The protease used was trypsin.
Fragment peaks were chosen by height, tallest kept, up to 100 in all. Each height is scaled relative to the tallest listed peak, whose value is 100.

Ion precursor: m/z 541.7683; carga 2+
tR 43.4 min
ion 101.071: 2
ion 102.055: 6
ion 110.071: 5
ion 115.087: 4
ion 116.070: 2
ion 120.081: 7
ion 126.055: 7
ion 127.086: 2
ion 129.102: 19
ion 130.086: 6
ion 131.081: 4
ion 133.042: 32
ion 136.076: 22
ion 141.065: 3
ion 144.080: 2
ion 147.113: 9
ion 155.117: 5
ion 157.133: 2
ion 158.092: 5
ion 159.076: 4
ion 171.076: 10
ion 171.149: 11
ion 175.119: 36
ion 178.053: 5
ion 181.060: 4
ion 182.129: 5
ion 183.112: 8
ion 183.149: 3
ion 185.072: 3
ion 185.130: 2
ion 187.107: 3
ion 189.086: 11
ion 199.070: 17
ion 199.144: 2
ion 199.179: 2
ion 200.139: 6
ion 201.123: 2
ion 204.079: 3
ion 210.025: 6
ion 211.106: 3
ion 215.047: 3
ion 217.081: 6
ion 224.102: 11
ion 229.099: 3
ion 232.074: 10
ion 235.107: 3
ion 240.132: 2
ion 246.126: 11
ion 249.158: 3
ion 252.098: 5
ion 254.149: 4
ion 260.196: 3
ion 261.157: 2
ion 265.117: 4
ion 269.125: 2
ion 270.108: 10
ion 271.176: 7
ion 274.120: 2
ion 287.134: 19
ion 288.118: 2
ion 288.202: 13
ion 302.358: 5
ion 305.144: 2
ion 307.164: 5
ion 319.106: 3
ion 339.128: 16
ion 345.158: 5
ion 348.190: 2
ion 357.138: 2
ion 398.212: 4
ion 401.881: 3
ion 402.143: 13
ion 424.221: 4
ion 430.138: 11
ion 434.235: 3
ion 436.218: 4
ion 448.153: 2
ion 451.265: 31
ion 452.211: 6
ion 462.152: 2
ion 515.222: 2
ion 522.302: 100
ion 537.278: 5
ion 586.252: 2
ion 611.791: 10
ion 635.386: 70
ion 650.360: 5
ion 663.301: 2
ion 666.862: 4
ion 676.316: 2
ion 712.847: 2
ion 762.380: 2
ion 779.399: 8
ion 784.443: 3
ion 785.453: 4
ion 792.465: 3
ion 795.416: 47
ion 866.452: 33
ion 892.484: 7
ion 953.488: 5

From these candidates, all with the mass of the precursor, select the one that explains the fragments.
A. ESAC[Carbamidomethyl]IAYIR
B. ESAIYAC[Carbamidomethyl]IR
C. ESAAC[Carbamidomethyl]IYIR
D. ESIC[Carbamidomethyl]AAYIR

Choice A (ESAC[Carbamidomethyl]IAYIR).

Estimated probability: 99%
Fragment matches:
m/z 102.055: a1
m/z 131.081: internal-SA-CO
m/z 133.042: C(cam) immonium
m/z 136.076: Y immonium
m/z 141.065: internal-SA-H2O
m/z 157.133: internal-IA-CO
m/z 158.092: y1-NH3
m/z 159.076: internal-SA
m/z 175.119: y1
m/z 185.130: internal-IA
m/z 189.086: a2
m/z 199.070: b2-H2O
m/z 204.079: internal-AC[Carbamidomethyl]-CO
m/z 217.081: b2
m/z 232.074: internal-AC[Carbamidomethyl]
m/z 235.107: internal-AY
m/z 246.126: internal-C[Carbamidomethyl]I-CO
m/z 270.108: b3-H2O
m/z 271.176: y2-NH3
m/z 274.120: internal-C[Carbamidomethyl]I
m/z 288.118: b3
m/z 288.202: y2
m/z 319.106: internal-SAC[Carbamidomethyl]
m/z 345.158: internal-AC[Carbamidomethyl]I
m/z 348.190: internal-IAY
m/z 398.212: y6^2
m/z 430.138: b4-H2O
m/z 434.235: y3-NH3
m/z 448.153: b4
m/z 451.265: y3
m/z 522.302: y4
m/z 635.386: y5
m/z 795.416: y6
m/z 866.452: y7
m/z 953.488: y8